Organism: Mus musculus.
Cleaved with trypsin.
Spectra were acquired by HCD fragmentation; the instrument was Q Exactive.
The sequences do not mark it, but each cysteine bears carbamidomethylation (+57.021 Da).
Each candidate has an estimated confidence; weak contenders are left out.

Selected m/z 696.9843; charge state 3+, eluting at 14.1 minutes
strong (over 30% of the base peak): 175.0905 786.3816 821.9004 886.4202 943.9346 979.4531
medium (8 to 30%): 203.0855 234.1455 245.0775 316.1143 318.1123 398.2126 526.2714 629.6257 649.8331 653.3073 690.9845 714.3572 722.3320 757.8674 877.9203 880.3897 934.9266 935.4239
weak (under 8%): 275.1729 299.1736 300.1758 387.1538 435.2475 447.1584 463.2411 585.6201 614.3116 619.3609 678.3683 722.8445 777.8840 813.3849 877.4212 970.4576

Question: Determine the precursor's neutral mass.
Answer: (m/z − 1.00728) × 3 = 2087.931 Da.

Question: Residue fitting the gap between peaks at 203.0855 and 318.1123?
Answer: Peak-to-peak difference 115.0268; matches aspartate (D), residue mass 115.0269.

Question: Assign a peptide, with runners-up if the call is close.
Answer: MADEAGSEAHREGETRNTK [confident]

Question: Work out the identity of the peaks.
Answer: 175.0905 is a(2); 203.0855 is b(2); 245.0775 is int. DE; 316.1143 is int. ADE; 318.1123 is b(3); 387.1538 is int. ADEA; 447.1584 is b(4); 614.3116 is y(10)(2+); 629.6257 is y(17)(3+); 649.8331 is y(11)(2+); 653.3073 is y(18)(3+); 690.9845 is parent-H2O(3+); 714.3572 is y(12)(2+); 757.8674 is y(13)(2+); 786.3816 is y(14)(2+); 813.3849 is y(15)-NH3(2+); 821.9004 is y(15)(2+); 877.4212 is y(16)-H2O(2+); 877.9203 is y(16)-H2O(2+) 13C; 886.4202 is y(16)(2+); 934.9266 is y(17)-H2O(2+); 935.4239 is y(17)-NH3(2+); 943.9346 is y(17)(2+); 970.4576 is y(18)-H2O(2+); 979.4531 is y(18)(2+)